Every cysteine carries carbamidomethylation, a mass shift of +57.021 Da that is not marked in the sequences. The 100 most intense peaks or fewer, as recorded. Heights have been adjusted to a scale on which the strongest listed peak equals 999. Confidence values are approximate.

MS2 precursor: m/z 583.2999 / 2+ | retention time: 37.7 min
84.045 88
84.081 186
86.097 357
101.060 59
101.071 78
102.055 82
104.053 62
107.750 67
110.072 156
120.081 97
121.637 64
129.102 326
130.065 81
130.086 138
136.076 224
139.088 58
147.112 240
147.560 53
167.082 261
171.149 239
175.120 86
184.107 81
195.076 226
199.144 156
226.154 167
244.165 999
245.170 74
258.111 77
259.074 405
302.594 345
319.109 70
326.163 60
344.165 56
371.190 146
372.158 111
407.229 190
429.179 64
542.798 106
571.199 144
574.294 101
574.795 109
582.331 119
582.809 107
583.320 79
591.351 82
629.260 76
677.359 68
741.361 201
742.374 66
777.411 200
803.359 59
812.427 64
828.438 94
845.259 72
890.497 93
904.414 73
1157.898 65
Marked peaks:
y2: 244.165
b2-NH3: 259.074
immonium L/I: 86.097
y1-H2O: 129.102
y1: 147.112
immonium Y: 136.076
b7-H2O: 741.361
y7: 777.411
y3: 407.229
immonium K-NH3: 84.081
y2-H2O: 226.154
internal-LGEA: 371.190
y1-NH3: 130.086
b3-NH3: 372.158
prec-H2O^2 13C: 574.795
prec-H2O^2: 574.294
y8: 890.497
immonium E-H2O: 84.045
y5: 591.351
immonium E: 102.055
a1: 101.071
b6-NH3: 629.260
y2 13C: 245.170
b8-H2O: 904.414
b4-NH3: 429.179
immonium M: 104.053
Sequence: QM[Oxidation]LGEALYPK
Probability correct: 0.99
Modifications: oxidation on M2
Precursor error: +0.3 ppm
Matched intensity: 59%
Source protein: Polyadenylate-binding protein (ASPBRDRAFT_119992, A0A1L9UU64)
Position in protein: 673-682
Order not fixed by the main ion series: Q1-M2, G4-E5, A6-L7

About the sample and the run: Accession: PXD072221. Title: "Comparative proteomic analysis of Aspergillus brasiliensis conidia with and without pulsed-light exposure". Species of origin: Aspergillus brasiliensis CBS 101740. The sample: strain: CBS 101740; material: conidia; treatment: untreated control; dose: 0 J/cm2. The protease used was trypsin. Spectra from Q Exactive HF.